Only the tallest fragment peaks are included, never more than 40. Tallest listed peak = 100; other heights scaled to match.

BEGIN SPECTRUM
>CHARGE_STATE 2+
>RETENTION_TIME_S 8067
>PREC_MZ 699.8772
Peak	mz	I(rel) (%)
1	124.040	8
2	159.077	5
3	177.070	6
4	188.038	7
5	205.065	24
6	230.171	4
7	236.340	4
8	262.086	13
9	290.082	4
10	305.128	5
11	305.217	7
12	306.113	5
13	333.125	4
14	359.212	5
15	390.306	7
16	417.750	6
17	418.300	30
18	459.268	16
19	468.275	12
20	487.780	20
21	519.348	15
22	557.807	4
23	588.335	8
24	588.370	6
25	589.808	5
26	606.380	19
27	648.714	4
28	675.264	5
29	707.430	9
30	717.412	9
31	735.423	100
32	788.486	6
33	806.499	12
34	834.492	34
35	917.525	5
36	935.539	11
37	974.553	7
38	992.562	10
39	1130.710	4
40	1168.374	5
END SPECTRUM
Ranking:
1. [TMTpro]-LTSEVTGM[Oxidation]GAL	confident
Modified residues: a TMTpro tag on the N-terminus and oxidation on M8 | Monoisotopic mass: 1397.7397 Da | Precursor error: +0.1 ppm | Bond coverage: 7 of 10 | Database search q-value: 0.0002 | From protein: Poly(rC)-binding protein 3 (Pcbp3, P57722) | Precursor neutral mass: 1397.740 Da | Order not shown by the fragments: M8-L11
Peak annotations:
int(TG)	159.08
int(GM[Oxidation]-CO)	177.07
int(GM[Oxidation])	205.07
int(GM[Oxidation]G)	262.09
whole tag	305.22
int(TGM[Oxidation])	306.11
int(GM[Oxidation]GA)	333.13
a1	390.31
b1	418.30
b2	519.35
b3-H2O	588.37
b3	606.38
a4	707.43
b4-H2O	717.41
b4	735.42
a5	806.50
b5	834.49
b6-H2O	917.53
b6	935.54
b7-H2O	974.55
b7	992.56

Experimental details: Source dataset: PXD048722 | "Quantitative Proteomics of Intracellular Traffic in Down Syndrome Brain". Source organism: Mus musculus. Recorded for this sample: strain: Ts65Dn x B6C3F1 offspring; material: cerebral cortex synaptic fraction; extract: Triton-insoluble synaptic fraction. The peptides result from digestion with trypsin. Instrument of acquisition: Orbitrap Fusion.